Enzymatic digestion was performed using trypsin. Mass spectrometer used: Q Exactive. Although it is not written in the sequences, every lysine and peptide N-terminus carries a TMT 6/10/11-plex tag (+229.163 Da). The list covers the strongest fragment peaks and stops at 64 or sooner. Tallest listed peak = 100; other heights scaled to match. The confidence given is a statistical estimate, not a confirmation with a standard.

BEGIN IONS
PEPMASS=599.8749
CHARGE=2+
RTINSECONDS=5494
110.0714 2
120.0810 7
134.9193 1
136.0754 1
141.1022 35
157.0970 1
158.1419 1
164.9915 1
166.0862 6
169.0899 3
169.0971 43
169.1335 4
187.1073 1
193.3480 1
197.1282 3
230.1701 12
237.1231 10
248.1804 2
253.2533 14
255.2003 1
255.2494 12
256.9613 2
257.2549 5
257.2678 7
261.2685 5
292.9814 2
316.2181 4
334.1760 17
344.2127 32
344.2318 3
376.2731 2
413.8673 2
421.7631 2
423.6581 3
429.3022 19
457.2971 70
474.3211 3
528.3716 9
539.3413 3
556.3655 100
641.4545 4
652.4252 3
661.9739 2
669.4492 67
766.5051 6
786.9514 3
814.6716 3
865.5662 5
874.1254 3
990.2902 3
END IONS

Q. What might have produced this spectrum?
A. NLVLPVPAF
Confidence: 0.99

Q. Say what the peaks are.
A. 556.3655 is b(3); 457.2971 is b(2); 669.4492 is b(4); 169.0971 is int(PA); 141.1022 is int(PA-CO); 344.2127 is b(1); 429.3022 is a(2); 334.1760 is y(3); 230.1701 is cleaved tag; 237.1231 is y(2); 528.3716 is a(3); 120.0810 is imm(F); 766.5051 is b(5); 166.0862 is y(1); 865.5662 is b(6); 169.1335 is int(PV-CO); 316.2181 is a(1); 641.4545 is a(4); 539.3413 is b(3)-NH3; 652.4252 is b(4)-NH3; 197.1282 is int(PV)

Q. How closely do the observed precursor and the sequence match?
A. Calculated m/z 599.8735 implies an error of +2.3 ppm.

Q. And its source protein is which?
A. phosphopyruvate hydratase (KIW84_031434, A0A9D4XT24, Pisum sativum), residues 147 to 155.

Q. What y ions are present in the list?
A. y1, y2 and y3.